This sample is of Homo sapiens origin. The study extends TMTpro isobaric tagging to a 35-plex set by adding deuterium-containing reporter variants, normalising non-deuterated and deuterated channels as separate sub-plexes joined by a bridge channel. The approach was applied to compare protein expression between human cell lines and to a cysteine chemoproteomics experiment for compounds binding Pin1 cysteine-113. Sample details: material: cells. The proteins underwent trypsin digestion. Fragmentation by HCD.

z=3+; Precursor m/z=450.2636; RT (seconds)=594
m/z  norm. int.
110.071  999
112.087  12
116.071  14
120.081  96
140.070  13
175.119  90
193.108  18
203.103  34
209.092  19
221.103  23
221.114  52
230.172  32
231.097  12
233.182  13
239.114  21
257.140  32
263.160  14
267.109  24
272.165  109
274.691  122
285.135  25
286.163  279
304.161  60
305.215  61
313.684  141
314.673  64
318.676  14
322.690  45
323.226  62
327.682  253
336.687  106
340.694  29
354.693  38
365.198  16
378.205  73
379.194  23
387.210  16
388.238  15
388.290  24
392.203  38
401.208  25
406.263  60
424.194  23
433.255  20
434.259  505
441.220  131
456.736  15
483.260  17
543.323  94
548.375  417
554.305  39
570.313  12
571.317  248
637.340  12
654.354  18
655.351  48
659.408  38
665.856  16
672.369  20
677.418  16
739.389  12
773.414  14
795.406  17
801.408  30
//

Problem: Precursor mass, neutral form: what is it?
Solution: 1347.769 Da, the result of (m/z minus 1.00728) times 3.

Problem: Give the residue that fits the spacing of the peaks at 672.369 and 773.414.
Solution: Observed 101.045, residue mass 101.048, matched to threonine (T).

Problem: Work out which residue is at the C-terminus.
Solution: Arginine (R).

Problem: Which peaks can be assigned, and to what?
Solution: 175.119 y1+ +R, 543.323 y5+, 272.165 y5++, 672.369 y6+ +E, 336.687 y6++, 773.414 y7+ +T, 387.210 y7++, 406.263 b1+ +(+304.21)-T, 677.418 b4+ +AVT, 263.160 y5-H2O++, 654.354 y6-H2O+, 655.351 y6-NH3+, 327.682 y6-H2O++, 378.205 y7-H2O++, 659.408 b4-H2O+, 548.375 a3+, 112.087 imm(R-NH3), 305.215 intact tag

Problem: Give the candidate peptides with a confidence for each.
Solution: (+304.21)-TAVTELPSAR (confidence 90%)

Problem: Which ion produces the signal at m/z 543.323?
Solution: The ion y5+ gives the peak at m/z 543.323; it corresponds to the last 5 residues (LPSAR), charge 1+.

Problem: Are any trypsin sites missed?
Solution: No site was missed.

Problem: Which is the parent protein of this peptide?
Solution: Zinc finger MYM-type protein 6 (ZMYM6, O95789), residues 612 to 621.

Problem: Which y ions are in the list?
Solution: y1, y5, y6 and y7.